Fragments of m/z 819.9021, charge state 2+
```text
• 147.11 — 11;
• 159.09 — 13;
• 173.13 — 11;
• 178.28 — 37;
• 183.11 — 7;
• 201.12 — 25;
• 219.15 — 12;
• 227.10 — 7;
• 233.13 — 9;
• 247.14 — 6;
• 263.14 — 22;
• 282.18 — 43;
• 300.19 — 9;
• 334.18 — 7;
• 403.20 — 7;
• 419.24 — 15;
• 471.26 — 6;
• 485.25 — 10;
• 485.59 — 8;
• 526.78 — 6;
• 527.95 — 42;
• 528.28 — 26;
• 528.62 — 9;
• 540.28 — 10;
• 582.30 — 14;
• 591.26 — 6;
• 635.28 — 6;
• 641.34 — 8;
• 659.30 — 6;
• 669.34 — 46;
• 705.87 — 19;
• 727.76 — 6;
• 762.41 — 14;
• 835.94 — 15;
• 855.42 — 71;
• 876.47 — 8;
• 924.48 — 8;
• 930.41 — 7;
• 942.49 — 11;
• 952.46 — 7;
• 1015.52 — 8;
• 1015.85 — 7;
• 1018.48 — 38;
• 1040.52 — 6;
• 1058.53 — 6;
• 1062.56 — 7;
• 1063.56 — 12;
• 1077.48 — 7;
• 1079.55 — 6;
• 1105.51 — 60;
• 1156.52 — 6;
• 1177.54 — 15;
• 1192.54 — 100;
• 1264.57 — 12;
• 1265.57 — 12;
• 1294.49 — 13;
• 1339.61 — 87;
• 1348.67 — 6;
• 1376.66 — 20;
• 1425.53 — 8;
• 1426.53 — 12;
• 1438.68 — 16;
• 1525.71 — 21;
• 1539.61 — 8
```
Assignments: 263.14 y2 +PF | 419.24 y3 +R | 582.30 y4 +Y | 669.34 y5 +S | 855.42 y6 +W | 1018.48 y7 +Y | 1105.51 y8 +S | 1192.54 y9 +S | 1339.61 y10 +F | 1438.68 y11 +V | 1525.71 y12 +S | 201.12 b2 +IS | 300.19 b3 +V | 1376.66 b11 | 183.11 b2-H2O | 282.18 b3-H2O | 952.46 b8-H2O | 173.13 a2 | 1348.67 a11 | 219.15 internal VF-CO | 247.14 internal VF | 334.18 internal SVF | 159.09 imm W
Top candidate: ISVFSSYWSYRPF
Posterior probability: 99%
PTMs: none | Precursor mass error: +1.1 ppm | Explained intensity: 59% | Bonds covered: 11 of 12 | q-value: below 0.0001 | Protein: Protein rogdi homolog (ROGDI, Q9GZN7) | Position in protein: 275-287 | Species: Homo sapiens | Residues whose order the peaks leave open: P12-F13

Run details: The study covers Homo sapiens and Mus musculus. Recorded for this sample: genotype: JMJD5 catalytically dead mutant. The protein sample was treated with trypsin for digestion. Mass spectrometer: Orbitrap Fusion Lumos. Fragmentation method: HCD.